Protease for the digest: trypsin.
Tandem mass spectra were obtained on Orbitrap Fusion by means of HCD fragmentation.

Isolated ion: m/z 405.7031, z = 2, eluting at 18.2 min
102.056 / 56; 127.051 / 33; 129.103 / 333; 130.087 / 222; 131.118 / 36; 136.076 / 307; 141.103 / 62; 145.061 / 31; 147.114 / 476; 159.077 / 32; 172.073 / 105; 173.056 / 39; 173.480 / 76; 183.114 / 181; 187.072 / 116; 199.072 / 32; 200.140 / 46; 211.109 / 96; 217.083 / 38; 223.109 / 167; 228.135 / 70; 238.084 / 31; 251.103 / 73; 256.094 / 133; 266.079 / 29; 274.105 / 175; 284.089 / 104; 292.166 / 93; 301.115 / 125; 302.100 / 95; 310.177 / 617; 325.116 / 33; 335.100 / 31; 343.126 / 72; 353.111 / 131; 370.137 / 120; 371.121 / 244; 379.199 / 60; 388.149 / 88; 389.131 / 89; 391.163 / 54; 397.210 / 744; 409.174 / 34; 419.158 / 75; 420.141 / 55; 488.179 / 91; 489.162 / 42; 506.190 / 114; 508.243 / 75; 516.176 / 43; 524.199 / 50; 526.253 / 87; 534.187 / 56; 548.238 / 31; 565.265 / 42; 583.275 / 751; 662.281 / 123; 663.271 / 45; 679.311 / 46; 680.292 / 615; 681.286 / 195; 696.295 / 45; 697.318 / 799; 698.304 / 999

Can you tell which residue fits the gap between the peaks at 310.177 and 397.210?
The peaks are 87.033 apart, matching serine (S) with residue mass 87.032.

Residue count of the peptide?
The peptide has 7 residues.

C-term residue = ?
It is lysine (K).

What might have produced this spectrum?
- INGESYK (confidence 0.99)

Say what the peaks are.
* 697.32 = y6
* 583.28 = y5
* 397.21 = y3
* 310.18 = y2
* 680.29 = y6-NH3
* 147.11 = y1
* 129.10 = y1-H2O
* 136.08 = Y immonium
* 130.09 = y1-NH3
* 274.11 = int GES
* 223.11 = int SY-CO
* 256.09 = int GES-H2O
* 301.12 = int NGE
* 187.07 = int GE
* 172.07 = int NG
* 211.11 = b2-NH3
* 292.17 = y2-H2O
* 388.15 = int NGES
* 526.25 = y4
* 508.24 = y4-H2O
* 251.10 = int SY
* 228.14 = b2
* 379.20 = y3-H2O
* 102.06 = E immonium
* 200.14 = a2
* 679.31 = y6-H2O
* 565.27 = y5-H2O
* 217.08 = int ES
* 199.07 = int ES-H2O
* 159.08 = int GE-CO

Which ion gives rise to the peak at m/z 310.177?
Peak at m/z 310.177, assigned y2: the last 2 residues (YK), charge 1+.